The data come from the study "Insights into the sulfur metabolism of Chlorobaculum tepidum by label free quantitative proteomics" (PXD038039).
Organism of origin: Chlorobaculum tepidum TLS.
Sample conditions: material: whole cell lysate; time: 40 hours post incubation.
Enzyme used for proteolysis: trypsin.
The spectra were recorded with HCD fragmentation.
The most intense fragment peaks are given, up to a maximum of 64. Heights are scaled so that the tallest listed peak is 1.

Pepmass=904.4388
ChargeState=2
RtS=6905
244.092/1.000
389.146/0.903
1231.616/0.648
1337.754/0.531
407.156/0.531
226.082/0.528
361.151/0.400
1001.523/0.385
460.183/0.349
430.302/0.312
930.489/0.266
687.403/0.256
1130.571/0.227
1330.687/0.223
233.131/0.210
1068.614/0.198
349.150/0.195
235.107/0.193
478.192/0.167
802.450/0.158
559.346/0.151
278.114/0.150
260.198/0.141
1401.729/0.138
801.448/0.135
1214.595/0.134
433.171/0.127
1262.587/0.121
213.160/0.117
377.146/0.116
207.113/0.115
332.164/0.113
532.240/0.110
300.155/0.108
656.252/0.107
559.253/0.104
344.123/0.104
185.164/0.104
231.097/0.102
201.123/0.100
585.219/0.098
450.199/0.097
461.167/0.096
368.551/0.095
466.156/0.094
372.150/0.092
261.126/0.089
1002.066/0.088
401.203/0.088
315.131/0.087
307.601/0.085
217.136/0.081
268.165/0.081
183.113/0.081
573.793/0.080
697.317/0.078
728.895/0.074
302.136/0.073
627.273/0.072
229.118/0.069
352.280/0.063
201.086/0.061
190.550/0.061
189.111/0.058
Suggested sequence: ENYAVTEAENGAEGLIK
Chance of being right: 99%
Also possible: none in contention
PTMs: none | Chemical formula: C77H122N20O30 | Precursor mass error: -0.3 ppm | Explained intensity: 69% | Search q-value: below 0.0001 | Source protein: Response regulator (CT2061, H2VFJ0) | Protein positions: 23-39 | Measured neutral mass: 1806.863 Da | Residues whose order the peaks leave open: E1-N2, G11-A12, G14-L15, I16-K17
Peaks accounted for: y2 +IK = 260.198, y4 +GL = 430.302, y5 +E = 559.346, y7 +GA = 687.403, y8 +N = 801.448, y9 +E = 930.489, y10 +A = 1001.523, y11 +E = 1130.571, y12 +T = 1231.616, y13 +V = 1330.687, y14 +A = 1401.729, b2 +EN = 244.092, b3 +Y = 407.156, b4 +A = 478.192, y12-NH3 = 1214.595, b2-H2O = 226.082, b3-H2O = 389.146, b4-H2O = 460.183, b4-NH3 = 461.167, b5-H2O = 559.253, a4 = 450.199, int VT-H2O = 183.113, int EA = 201.086, int VT = 201.123, int YA-CO = 207.113, int TE = 231.097, int YA = 235.107, int NY = 278.114, int EGL = 300.155, int TEA = 302.136, int AEN = 315.131, int NYA = 349.150, int AENG = 372.150, int AVTE = 401.203